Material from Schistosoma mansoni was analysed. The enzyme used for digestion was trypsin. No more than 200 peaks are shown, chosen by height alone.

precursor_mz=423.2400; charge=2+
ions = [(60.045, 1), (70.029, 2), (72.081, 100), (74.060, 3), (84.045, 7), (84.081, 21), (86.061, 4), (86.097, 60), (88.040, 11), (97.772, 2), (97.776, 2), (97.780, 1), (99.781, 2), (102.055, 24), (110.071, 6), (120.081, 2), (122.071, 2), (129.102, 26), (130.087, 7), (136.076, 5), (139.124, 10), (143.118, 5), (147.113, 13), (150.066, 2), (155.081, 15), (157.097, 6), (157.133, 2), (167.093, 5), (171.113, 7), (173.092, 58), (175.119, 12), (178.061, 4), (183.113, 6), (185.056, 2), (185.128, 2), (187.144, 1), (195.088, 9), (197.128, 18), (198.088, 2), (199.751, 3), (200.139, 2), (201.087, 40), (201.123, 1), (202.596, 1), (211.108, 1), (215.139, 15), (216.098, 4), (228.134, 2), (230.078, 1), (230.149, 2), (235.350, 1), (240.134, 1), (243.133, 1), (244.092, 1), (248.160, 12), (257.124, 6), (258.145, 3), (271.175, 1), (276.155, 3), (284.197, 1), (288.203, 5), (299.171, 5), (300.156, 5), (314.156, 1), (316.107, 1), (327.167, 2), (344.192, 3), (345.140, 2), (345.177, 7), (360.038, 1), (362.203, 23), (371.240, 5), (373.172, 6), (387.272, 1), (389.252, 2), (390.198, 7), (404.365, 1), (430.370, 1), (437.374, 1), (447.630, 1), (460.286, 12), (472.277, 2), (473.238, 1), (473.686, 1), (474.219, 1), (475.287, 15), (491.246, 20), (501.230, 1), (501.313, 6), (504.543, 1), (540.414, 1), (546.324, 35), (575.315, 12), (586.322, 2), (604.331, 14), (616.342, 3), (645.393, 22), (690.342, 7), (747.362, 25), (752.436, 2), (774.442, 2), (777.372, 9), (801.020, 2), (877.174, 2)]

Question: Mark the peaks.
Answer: 72.081 -> immonium V; 86.097 -> immonium L/I; 173.092 -> a2; 201.087 -> b2; 546.324 -> y5; 129.102 -> y1-H2O; 102.055 -> immonium E; 362.203 -> y3; 645.393 -> y6; 84.081 -> immonium K-NH3; 475.287 -> y4; 147.113 -> y1; 248.160 -> y2; 84.045 -> immonium E-H2O; 345.177 -> y3-NH3; 171.113 -> int(VA); 130.087 -> y1-NH3; 300.156 -> b3; 299.171 -> int(AIN); 143.118 -> int(VA-CO); 216.098 -> int(NT); 74.060 -> immonium T; 344.192 -> y3-H2O; 185.128 -> int(AI); 228.134 -> int(IN); 200.139 -> int(IN-CO); 157.133 -> int(AI-CO); 230.149 -> y2-H2O; 774.442 -> y7; 198.088 -> int(NT-H2O); 284.197 -> int(VAI)

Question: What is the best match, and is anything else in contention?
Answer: AEVAINTK
Assignment confidence: 99%
Probable co-eluting peptide: VGDDATLR (2+, m/z 423.72): 157.097 -> b2; 175.119 -> y1; 288.203 -> y2; 389.252 -> y3; 460.286 -> y4; 575.315 -> y5; 690.342 -> y6; 747.362 -> y7